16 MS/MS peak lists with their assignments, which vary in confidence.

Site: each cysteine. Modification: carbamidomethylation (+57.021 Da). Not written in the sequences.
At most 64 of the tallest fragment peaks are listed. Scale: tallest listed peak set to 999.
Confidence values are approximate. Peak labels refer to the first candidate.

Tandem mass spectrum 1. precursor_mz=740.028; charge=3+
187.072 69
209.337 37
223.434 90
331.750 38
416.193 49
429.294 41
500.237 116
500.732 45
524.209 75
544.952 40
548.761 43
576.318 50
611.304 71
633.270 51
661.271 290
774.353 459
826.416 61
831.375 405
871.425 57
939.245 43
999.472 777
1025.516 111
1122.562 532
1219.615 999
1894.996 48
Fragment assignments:
576.318 y_5
826.416 y_7
1025.516 y_9
1122.562 y_10
1219.615 y_11
187.072 b_2
524.209 b_5
661.271 b_6
774.353 b_7
831.375 b_8
416.193 b_8++
999.472 b_10
500.237 b_10++
548.761 b_11++
633.270 a_6
Proposed peptide: ADEAHHIGPAPPAQSYLNMAK
Probability: 0.99
PTMs: none | Molecular formula: C97H148N28O30S | From protein: Acetyl-CoA/propionyl-CoA carboxylase, biotin carboxylation subunit (accC, A0A060HJZ9)

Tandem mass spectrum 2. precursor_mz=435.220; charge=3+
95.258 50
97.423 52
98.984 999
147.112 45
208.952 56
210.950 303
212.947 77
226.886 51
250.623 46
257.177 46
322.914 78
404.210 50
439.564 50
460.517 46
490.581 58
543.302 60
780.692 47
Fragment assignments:
147.112 y_1
404.210 y_4
543.302 b_4
Proposed peptide: VRTWPEMAGEK
Probability: 0.90
PTMs: none | Molecular formula: C57H90N16O17S | From protein: 50S ribosomal protein L3 (rpl3p, A0A060HGI5)

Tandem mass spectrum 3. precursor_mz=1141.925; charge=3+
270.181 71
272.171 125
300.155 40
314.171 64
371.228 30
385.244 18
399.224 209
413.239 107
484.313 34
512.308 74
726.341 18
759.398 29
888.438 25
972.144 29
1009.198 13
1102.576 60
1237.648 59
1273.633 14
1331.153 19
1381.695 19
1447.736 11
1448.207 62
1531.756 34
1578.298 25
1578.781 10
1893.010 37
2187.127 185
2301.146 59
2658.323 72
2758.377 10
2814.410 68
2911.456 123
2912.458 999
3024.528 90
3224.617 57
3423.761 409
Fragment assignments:
272.171 y_2
759.398 y_7
888.438 y_8
1102.576 y_10
1531.756 y_14
2187.127 y_20
2758.377 y_25
2912.458 y_27
270.181 b_3
399.224 b_4
512.308 b_5
1237.648 b_12
1893.010 b_18
1447.736 y_27-H2O++
1448.207 y_27-NH3++
371.228 a_4
484.313 a_5
3423.761 precursor
300.155 int VAE
314.171 int AEL
413.239 int VAEL
Proposed peptide: VVAELPGVNKDDLRLSADENSVTIESLTGEPR
Probability: 0.90
PTMs: none | Molecular formula: C145H243N41O54 | From protein: Heat shock protein Hsp20 (hsp20-4, A0A060HNB5)

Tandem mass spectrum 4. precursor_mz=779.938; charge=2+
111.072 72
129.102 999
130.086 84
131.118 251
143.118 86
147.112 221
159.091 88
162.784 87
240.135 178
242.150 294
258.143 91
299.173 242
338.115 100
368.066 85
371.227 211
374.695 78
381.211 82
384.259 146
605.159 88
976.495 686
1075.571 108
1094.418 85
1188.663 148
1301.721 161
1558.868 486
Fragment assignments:
147.112 y_1
976.495 y_10
1075.571 y_11
1188.663 y_12
1301.721 y_13
258.143 b_2
371.227 b_3
129.102 y_1-H2O
130.086 y_1-NH3
240.135 b_2-H2O
1558.868 precursor
Proposed peptide: KEILVGGDSVITAEK
Probability: 0.90
PTMs: none | Molecular formula: C68H119N17O24 | From protein: Putative dihydrolipoamide dehydrogenase (NVIE_008480, A0A060HPC7)

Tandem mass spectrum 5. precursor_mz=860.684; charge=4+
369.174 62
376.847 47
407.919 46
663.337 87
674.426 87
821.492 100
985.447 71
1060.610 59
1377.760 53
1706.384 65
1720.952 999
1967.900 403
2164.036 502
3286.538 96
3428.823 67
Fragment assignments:
1967.900 y_16
2164.036 y_18
674.426 b_6
821.492 b_7
1060.610 b_10
369.174 int PAAE
Proposed peptide: KTILAFFPAAESPVCTAEMCVIRDSLDELR
Probability: 0.60

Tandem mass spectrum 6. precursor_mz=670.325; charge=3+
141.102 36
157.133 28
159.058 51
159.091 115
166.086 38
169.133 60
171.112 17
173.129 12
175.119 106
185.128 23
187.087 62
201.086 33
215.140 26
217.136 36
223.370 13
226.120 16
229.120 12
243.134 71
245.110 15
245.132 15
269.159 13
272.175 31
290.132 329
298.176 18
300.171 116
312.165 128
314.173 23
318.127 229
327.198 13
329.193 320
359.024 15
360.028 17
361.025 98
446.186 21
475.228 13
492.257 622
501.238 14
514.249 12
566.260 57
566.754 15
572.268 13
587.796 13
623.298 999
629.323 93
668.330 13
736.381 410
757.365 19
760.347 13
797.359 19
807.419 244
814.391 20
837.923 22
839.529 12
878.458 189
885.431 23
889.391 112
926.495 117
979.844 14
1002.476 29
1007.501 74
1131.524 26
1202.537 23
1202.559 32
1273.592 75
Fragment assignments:
175.119 y_1
329.193 y_3
492.257 y_4
623.298 y_5
736.381 y_6
807.419 y_7
878.458 y_8
1007.501 y_9
318.127 b_2
446.186 b_3
760.347 b_6
889.391 b_7
1002.476 b_8
1131.524 b_9
566.260 b_9++
1202.559 b_10
1273.592 b_11
312.165 y_3-NH3
475.228 y_4-NH3
290.132 a_2
157.133 int AL-CO
185.128 int AL
201.086 int AE
215.140 int EL-CO
217.136 int LM-CO
243.134 int EL
245.132 int LM
314.173 int AEL
159.091 imm W
Proposed peptide: MWQDKAELEAALMYPGR
Probability: 0.99
PTMs: none | Molecular formula: C89H137N23O26S2 | From protein: Fructose-1,6-bisphosphate aldolase/phosphatase (fbp, A0A060HR72)

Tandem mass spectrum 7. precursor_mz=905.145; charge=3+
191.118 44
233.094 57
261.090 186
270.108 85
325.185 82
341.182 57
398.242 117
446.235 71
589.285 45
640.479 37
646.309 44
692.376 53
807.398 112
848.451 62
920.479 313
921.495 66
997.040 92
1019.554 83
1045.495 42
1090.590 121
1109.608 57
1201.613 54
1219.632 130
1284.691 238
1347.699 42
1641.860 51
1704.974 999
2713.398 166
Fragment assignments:
446.235 y_4
692.376 y_6
807.398 y_7
920.479 y_8
1019.554 y_9
1090.590 y_10
1219.632 y_11
1347.699 y_13
270.108 b_3
1201.613 y_11-H2O
325.185 int PVQ
Proposed peptide: GDPVQGVKDATKGLGAEAVIDFVNNAK
Probability: 0.90
PTMs: none | Molecular formula: C118H193N33O40 | From protein: NAD-dependent alcohol dehydrogenase (adh2, A0A060HK42)

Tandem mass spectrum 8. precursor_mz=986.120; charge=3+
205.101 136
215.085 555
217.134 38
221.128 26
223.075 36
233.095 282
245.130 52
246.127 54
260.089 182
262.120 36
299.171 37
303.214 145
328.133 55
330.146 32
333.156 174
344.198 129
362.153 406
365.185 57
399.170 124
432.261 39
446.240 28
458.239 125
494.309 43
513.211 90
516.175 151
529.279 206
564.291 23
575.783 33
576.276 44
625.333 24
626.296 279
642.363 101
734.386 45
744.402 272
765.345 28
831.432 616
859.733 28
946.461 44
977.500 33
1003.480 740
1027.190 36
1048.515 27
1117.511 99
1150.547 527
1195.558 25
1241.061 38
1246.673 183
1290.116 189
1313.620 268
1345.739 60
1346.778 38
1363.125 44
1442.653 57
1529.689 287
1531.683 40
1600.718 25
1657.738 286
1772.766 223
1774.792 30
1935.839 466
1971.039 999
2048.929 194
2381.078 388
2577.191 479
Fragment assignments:
303.214 y_2
432.261 y_3
744.402 y_6
831.432 y_7
946.461 y_8
1003.480 y_9
1150.547 y_10
575.783 y_10++
1313.620 y_11
1442.653 y_12
1529.689 y_13
765.345 y_13++
1600.718 y_14
1657.738 y_15
1772.766 y_16
1935.839 y_17
2048.929 y_18
1117.511 y_20++
2381.078 y_21
2577.191 y_23
859.733 y_23+++
233.095 b_2
576.276 b_5
215.085 b_2-H2O
362.153 b_3-H2O
205.101 a_2
217.134 int FP-CO
245.130 int FP
260.089 int GDS
262.120 int FN
299.171 int NAL
333.156 int FNA
344.198 int FPV
446.240 int FNAL
458.239 int PVFN
529.279 int PVFNA
642.363 int PVFNAL
Proposed peptide: MTFPVFNALYDGASEYFGDSPSQEKR
Probability: 0.99
PTMs: none | Molecular formula: C133H190N32O43S | From protein: Uncharacterized protein (NVIE_013660, A0A060HJZ5)

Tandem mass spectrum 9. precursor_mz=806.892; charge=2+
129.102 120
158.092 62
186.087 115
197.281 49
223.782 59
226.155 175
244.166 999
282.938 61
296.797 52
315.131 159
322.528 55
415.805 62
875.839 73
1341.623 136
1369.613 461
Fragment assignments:
244.166 y_2
186.087 b_2
315.131 b_3
1369.613 b_11
129.102 y_1-H2O
226.155 y_2-H2O
158.092 a_2
1341.623 a_11
Proposed peptide: NAEIYFDRCTVPK
Probability: 0.90
PTMs: only the fixed ones | Molecular formula: C71H109N19O22S | From protein: Putative acyl-CoA dehydrogenase (NVIE_002060, A0A060HCA3)

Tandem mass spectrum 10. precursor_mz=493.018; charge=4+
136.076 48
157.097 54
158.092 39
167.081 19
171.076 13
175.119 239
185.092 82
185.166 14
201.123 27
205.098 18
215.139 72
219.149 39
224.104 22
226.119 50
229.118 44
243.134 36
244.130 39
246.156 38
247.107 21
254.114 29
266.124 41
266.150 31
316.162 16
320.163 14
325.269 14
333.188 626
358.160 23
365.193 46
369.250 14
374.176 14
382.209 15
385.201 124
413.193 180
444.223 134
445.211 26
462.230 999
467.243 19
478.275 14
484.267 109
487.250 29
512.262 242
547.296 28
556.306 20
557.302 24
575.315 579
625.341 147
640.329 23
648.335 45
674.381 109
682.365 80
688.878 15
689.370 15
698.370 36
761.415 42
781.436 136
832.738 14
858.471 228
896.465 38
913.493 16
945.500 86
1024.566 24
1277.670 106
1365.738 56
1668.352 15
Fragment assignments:
175.119 y_1
246.156 y_2
333.188 y_3
462.230 y_4
575.315 y_5
674.381 y_6
761.415 y_7
858.471 y_8
945.500 y_9
205.098 b_2
413.193 b_4
512.262 b_5
625.341 b_6
682.365 b_7
781.436 b_8
896.465 b_9
1024.566 b_10
648.335 b_13++
158.092 y_1-NH3
316.162 y_3-NH3
444.223 y_4-H2O
557.302 y_5-H2O
547.296 b_11-H2O++
1277.670 b_13-H2O
385.201 a_4
484.267 a_5
157.097 int GV
167.081 int SP-H2O
185.092 int SP
215.139 int LE-CO
243.134 int LE
244.130 int DK
266.124 int GAH
365.193 int GAHV
369.250 int VIGV
Proposed peptide: FGAHVIGVDKSPSVLESAR
Probability: 0.99
PTMs: none | Molecular formula: C87H141N25O27 | From protein: UDP-N-acetyl-D-mannosamine dehydrogenase (NVIE_027330, A0A060HPE7)

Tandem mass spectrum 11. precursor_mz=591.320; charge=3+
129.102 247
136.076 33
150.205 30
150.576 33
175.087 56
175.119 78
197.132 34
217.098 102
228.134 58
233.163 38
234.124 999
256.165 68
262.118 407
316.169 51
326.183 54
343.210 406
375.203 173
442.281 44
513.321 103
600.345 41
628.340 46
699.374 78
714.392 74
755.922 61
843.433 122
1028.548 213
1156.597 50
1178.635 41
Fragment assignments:
175.119 y_1
343.210 y_3
442.281 y_4
513.321 y_5
600.345 y_6
714.392 y_7
843.433 y_8
1028.548 y_10
1156.597 y_11
628.340 y_12++
699.374 y_14++
755.922 y_15++
262.118 b_2
375.203 b_3
326.183 y_3-NH3
234.124 a_2
228.134 int VQ
256.165 int IAA
Proposed peptide: NFIAAVQGKENSAVPAR
Probability: 0.99
PTMs: none | Molecular formula: C77H126N24O24 | From protein: Putative oxidoreductase domain protein (NVIE_007640, A0A060HHE6)

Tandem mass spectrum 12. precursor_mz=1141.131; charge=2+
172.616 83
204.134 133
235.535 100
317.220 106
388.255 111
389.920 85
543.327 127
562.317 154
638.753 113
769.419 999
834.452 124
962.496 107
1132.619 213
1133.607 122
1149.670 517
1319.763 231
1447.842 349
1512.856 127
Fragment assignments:
204.134 y_2
317.220 y_3
388.255 y_4
562.317 y_6
962.496 y_10
1512.856 y_16
543.327 b_5
769.419 b_7
1149.670 b_11
1319.763 b_13
1447.842 b_14
1132.619 precursor-NH3++
Proposed peptide: LTTRAPEPGIIAVQGSQSSALGK
Probability: 0.90
PTMs: none | Molecular formula: C98H169N29O33 | From protein: 2-oxoacid oxidoreductase (ferredoxin) (NVIE_029480, A0A060HUY1)

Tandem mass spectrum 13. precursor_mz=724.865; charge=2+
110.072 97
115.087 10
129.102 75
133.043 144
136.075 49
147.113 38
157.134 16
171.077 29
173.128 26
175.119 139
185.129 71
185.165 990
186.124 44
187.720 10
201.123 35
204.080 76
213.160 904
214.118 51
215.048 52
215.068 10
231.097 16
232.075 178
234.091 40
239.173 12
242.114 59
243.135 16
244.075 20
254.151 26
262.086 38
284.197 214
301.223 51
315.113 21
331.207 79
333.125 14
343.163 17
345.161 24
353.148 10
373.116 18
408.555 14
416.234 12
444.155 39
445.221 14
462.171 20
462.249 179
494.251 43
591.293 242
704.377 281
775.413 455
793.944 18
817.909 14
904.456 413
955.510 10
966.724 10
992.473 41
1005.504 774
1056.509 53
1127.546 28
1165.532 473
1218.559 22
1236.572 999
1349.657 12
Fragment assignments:
175.119 y_1
331.207 y_3
462.249 y_4
591.293 y_5
704.377 y_6
775.413 y_7
904.456 y_8
1005.504 y_9
1165.532 y_10
1236.572 y_11
1349.657 y_12
213.160 b_2
284.197 b_3
445.221 y_4-NH3
494.251 y_9-H2O++
1218.559 y_11-H2O
185.165 a_2
157.134 int LA-CO
185.129 int LA
204.080 int AC-CO
231.097 int TE
232.075 int AC
234.091 int CT-CO
243.135 int LE
244.075 int CT-H2O
262.086 int CT
315.113 int ACT-H2O
333.125 int ACT
345.161 int LAC
133.043 imm C(cam)
Proposed peptide: VLACTEALEMGVR
Probability: 0.99
PTMs: only the fixed ones | Molecular formula: C60H105N17O20S2 | From protein: Putative [LysW]-aminoadipate/[LysW]-glutamate kinase (argB, A0A060HQX8)

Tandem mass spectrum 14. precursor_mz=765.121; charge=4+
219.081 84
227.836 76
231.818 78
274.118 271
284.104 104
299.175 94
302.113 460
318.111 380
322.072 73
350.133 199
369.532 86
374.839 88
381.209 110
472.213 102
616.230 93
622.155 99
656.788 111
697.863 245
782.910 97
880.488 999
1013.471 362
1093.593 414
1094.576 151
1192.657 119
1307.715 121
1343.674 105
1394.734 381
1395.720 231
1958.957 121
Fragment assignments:
381.209 y_3
880.488 y_8
1093.593 y_10
1192.657 y_11
1307.715 y_12
1394.734 y_13
697.863 y_13++
782.910 y_15++
302.113 b_2
616.230 b_5
1013.471 b_9
284.104 b_2-H2O
274.118 a_2
318.111 int ADM
350.133 int YAD
Proposed peptide: DWANELANVYADMAVSDVNVSGNKISFK
Probability: 0.90
PTMs: none | Molecular formula: C134H205N35O45S | From protein: Uncharacterized protein (NVIE_027300, A0A060HVE3)

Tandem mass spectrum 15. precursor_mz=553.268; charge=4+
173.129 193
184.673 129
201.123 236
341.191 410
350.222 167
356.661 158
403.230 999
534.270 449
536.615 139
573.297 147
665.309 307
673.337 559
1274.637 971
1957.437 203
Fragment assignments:
403.230 y_4
534.270 y_5
665.309 y_6
201.123 b_2
573.297 b_11++
1274.637 b_12
673.337 b_13++
173.129 a_2
Proposed peptide: SIIAMHHGQLGEAAEMMGQAK
Probability: 0.90
PTMs: none | Molecular formula: C92H152N28O29S3 | From protein: Putative translin family protein (NVIE_012250, A0A060HIW3)

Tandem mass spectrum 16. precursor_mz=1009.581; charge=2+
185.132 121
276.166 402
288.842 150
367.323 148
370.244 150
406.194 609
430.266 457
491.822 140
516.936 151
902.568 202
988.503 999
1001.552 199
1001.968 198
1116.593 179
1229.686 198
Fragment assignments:
406.194 y_4
988.503 y_10
1116.593 y_11
1229.686 y_12
902.568 b_8
Proposed peptide: KYGITILLKGPTDIVSDGK
Probability: 0.60

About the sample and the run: Source species: Nitrososphaera viennensis EN76. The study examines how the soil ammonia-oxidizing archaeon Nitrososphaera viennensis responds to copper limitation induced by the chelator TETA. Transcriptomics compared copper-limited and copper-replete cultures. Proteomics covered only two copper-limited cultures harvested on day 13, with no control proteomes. Protein digestion was performed with trypsin. Spectra from Q Exactive Plus. Fragments with a clear isotope pattern were recalculated as singly charged ions.